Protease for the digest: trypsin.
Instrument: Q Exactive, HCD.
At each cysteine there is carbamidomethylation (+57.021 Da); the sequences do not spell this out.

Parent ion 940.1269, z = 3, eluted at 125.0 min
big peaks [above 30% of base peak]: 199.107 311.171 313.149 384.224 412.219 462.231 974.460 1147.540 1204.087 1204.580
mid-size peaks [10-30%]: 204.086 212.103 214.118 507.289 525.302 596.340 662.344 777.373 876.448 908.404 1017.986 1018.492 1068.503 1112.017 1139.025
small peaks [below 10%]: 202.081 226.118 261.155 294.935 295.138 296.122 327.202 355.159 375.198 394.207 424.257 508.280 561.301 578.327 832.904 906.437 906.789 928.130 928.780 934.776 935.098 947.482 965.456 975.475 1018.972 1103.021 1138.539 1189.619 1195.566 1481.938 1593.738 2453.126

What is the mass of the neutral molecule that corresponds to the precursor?
2817.359 Da, which is the difference m/z − 1.00728 multiplied by 3.

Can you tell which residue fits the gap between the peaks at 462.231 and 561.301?
The distance between the peaks is 99.070, which fits the residue mass of valine (V), 99.068.

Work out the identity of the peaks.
[(261.16, "y2 +NK"), (375.20, "y3 +N"), (462.23, "y4 +S"), (561.30, "y5 +V"), (662.34, "y6 +T"), (777.37, "y7 +D"), (876.45, "y8 +V"), (947.48, "y9 +A"), (1189.62, "y11 +NK"), (974.46, "y18++"), (1017.99, "y19++ +S"), (1068.50, "y20++ +T"), (1112.02, "y21++ +S"), (1147.54, "y22++ +A"), (1204.09, "y23++ +I"), (199.11, "b2 +TP"), (313.15, "b3 +N"), (412.22, "b4 +V"), (525.30, "b5 +I"), (596.34, "b6 +A"), (965.46, "y18-H2O++"), (1103.02, "y21-H2O++"), (1138.54, "y22-H2O++"), (1139.03, "y22-NH3++"), (1195.57, "y23-NH3++"), (295.14, "b3-H2O"), (296.12, "b3-NH3"), (394.21, "b4-H2O"), (507.29, "b5-H2O"), (508.28, "b5-NH3"), (578.33, "b6-H2O"), (384.22, "a4"), (202.08, "internal SN"), (212.10, "internal PN"), (214.12, "internal NV"), (226.12, "internal PQ"), (311.17, "internal PNV"), (327.20, "internal NVI"), (355.16, "internal PQE"), (424.26, "internal PNVI"), (1018.49, "y19++ isotope"), (1204.58, "y23++ isotope")]

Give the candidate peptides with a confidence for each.
TPNVIASTSPQESTTDNKAVDTVSNNK
Estimated confidence: 99%

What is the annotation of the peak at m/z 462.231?
m/z 462.231 corresponds to y4, i.e. the last 4 residues (SNNK), charge 1+.

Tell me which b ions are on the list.
b2, b3, b4, b5 and b6.

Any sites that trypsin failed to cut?
Number missed: 1, directly after K18.

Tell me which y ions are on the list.
y2, y3, y4, y5, y6, y7, y8, y9, y11, y18, y19, y20, y21, y22 and y23.